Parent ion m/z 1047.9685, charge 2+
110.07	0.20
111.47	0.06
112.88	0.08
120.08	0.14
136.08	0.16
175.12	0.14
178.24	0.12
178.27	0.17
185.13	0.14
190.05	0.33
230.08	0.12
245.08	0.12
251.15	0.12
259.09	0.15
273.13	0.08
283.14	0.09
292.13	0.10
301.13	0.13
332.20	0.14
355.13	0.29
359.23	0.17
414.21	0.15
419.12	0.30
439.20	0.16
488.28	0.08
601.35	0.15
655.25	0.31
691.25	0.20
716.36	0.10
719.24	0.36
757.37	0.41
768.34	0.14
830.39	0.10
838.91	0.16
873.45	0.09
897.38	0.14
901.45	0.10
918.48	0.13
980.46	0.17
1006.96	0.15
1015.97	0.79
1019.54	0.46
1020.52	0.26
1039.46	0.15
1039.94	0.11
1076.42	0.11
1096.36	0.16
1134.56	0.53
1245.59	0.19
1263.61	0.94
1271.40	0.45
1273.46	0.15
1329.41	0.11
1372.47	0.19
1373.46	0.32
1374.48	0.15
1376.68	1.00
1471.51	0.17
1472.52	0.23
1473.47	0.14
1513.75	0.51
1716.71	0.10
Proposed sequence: [+42.0106]-M[+15.9949]NDYHLEDTTSELEALR (high, 99%)
Modified residues: acetylation on the N-terminus and oxidation on M1
Monoisotopic mass: 2093.9212 Da
Error: +0.6 ppm
Matched intensity: 64%
Bonds covered: 11 of 16
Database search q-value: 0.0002
Precursor neutral mass: 2093.922 Da
Peak annotations: 110.07 -> imm. H; 136.08 -> imm. Y; 175.12 -> y1; 190.05 -> b1; 230.08 -> int(ND); 245.08 -> int(ED); 251.15 -> int(HL); 301.13 -> int(YH); 355.13 -> b3-CH4SO; 359.23 -> y3; 414.21 -> int(YHL); 419.12 -> b3; 488.28 -> y4; 655.25 -> b5-CH4SO; 691.25 -> a5; 719.24 -> b5; 757.37 -> y13^2+; 830.39 -> y14-NH3^2+; 838.91 -> y14^2+; 897.38 -> b7-CH4SO; 901.45 -> y8-NH3; 918.48 -> y8; 1015.97 -> parent-CH4SO^2+; 1019.54 -> y9; 1039.46 -> parent-NH3^2+; 1134.56 -> y10; 1245.59 -> y11-H2O; 1263.61 -> y11; 1376.68 -> y12; 1513.75 -> y13

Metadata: Conditions of this sample: organism: Saccharomyces cerevisiae. The digest was prepared with trypsin. The data were collected using HCD fragmentation.